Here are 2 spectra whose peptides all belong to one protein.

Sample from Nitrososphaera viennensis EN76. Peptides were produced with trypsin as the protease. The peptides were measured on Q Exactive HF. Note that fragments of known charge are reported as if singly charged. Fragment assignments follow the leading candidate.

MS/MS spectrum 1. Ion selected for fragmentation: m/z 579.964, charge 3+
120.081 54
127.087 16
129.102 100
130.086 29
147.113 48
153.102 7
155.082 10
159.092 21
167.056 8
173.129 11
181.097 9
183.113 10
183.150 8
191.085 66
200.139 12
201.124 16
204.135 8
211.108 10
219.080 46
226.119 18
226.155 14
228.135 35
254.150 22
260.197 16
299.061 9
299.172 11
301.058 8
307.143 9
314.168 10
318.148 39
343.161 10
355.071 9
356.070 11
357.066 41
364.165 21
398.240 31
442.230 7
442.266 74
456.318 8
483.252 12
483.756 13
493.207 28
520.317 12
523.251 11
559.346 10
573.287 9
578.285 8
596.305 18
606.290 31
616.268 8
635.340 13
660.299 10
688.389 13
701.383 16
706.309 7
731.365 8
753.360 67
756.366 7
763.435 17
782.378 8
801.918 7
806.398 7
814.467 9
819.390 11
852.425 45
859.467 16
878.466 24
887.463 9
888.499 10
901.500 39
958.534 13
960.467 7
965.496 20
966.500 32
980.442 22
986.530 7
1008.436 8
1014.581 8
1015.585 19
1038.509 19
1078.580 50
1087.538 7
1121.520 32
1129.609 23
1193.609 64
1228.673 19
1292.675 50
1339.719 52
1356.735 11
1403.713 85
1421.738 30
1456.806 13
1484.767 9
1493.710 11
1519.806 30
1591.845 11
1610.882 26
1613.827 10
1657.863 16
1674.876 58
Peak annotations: y1 147.113, y2 260.197, y4 520.317, y5 635.340, y6 763.435, y7 878.466, y8 965.496, y8^2 483.252, y9 1078.580, y10 1193.609, y11 1292.675, y13 1519.806, b2 219.080, b3 318.148, b6 660.299, y1-18 129.102, y1-17 130.086, y4-64 456.318, y7-64 814.467, y8-64 901.500, y9-64 1014.581, y10-64 1129.609, y11-64 1228.673, y12-64 1356.735, y12-17 1403.713, b2-64 155.082, b3-64 254.150, b6-64 596.305, b7-17 756.366, a2 191.085, int AVQ 299.172, int QVD 343.161, int AVQV 398.240, int VQVD 442.230, y8^2 iso1 483.756
Suggested sequence: M(+15.99)AVQVDISDKDM(+15.99)LLK (0.99)

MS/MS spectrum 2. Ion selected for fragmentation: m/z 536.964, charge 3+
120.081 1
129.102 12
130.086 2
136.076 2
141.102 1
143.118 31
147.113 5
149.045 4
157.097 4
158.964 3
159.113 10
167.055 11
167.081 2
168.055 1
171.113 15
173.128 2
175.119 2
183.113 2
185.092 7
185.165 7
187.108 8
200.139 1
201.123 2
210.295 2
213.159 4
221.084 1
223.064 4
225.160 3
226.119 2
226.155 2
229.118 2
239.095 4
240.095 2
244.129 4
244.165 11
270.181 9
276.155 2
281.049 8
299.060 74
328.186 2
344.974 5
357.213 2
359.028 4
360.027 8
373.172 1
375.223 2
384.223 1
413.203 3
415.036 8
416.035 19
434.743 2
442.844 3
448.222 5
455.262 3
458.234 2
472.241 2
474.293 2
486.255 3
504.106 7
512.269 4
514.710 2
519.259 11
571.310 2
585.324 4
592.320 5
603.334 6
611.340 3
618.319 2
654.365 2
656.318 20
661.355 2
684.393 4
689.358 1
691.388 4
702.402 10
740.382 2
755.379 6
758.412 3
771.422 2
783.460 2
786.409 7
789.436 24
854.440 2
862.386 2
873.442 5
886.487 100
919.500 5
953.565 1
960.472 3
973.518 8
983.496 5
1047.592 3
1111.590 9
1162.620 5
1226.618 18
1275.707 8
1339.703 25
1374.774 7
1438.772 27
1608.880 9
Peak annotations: y1 147.113, y2 244.165, y4 448.222, y5 519.259, y6 656.318, y9 983.496, y10 1111.590, y11 1226.618, y12 1339.703, y13 1438.772, b2 171.113, b3 270.181, b9 953.565, y1-18 129.102, y1-17 130.086, y2-18 226.155, y4-64 384.223, y5-64 455.262, y6-64 592.320, y7-64 691.388, y9-64 919.500, y10-64 1047.592, y11-64 1162.620, y12-64 1275.707, y12-18^2 661.355, y13-64 1374.774, a2 143.118, prec 1608.880, int VLD 328.186, int LDK 357.213, int DKE 373.172, int DKEV 472.241, int LDKE 486.255
Suggested sequence: GIVLDKEVVHAGM(+15.99)PK (0.99)

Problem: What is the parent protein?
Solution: Archaeal thermosome (ths5, A0A060HJE7).

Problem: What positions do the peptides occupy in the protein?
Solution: MAVQVDISDKDMLLK (146-160), GIVLDKEVVHAGMPK (223-237).

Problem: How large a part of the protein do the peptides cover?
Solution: 5%, that is 30 of 557 residues.